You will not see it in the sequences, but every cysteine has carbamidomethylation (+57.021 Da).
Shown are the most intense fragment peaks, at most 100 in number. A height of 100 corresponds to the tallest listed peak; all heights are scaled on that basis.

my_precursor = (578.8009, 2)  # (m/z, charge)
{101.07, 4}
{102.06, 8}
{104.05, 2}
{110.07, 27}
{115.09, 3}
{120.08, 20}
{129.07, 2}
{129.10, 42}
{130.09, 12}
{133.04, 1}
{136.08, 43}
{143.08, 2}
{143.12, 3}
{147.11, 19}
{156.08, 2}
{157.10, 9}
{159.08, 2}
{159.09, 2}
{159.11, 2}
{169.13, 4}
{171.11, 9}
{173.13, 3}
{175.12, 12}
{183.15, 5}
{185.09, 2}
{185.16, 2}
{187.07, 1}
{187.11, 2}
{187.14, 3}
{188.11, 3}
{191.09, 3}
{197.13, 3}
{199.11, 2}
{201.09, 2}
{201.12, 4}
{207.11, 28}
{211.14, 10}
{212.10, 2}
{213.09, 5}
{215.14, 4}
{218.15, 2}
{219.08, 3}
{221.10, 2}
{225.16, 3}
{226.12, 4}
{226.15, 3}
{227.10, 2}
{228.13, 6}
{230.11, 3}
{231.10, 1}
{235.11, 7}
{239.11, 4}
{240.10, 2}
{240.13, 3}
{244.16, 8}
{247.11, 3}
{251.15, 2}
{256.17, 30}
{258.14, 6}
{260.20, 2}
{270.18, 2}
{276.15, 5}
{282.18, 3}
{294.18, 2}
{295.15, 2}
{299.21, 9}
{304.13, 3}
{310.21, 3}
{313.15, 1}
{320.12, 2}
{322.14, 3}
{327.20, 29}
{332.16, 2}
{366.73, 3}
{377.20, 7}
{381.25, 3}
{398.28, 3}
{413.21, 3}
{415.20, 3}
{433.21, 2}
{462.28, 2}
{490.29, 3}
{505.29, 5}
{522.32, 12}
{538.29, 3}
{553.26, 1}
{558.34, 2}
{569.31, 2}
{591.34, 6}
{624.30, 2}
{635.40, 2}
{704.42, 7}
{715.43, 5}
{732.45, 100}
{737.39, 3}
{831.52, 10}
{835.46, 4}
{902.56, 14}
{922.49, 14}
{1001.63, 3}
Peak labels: imm(E) (102.06), imm(M) (104.05), y1-H2O+ (129.10), y1-NH3+ (130.09), imm(Y) (136.08), y1+ (147.11), a2+ (207.11), b2+ (235.11), y2-H2O+ (258.14), y2+ (276.15), b3-H2O+ (304.13), b3+ (322.14), internal SML (332.16), y3+ (377.20), internal SMLT (433.21), y4+ (490.29), y5+ (591.34), y6+ (704.42), y7+ (835.46), y8+ (922.49)
Candidate: AYSMLTITEK 99%
Chemical formula: C51H85N11O17S; Precursor error: +2.3 ppm; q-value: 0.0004; Precursor neutral mass: 1155.587 Da; Order not shown by the fragments: A1-Y2

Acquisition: The protease here was trypsin. The instrument in this experiment was Q Exactive HF-X.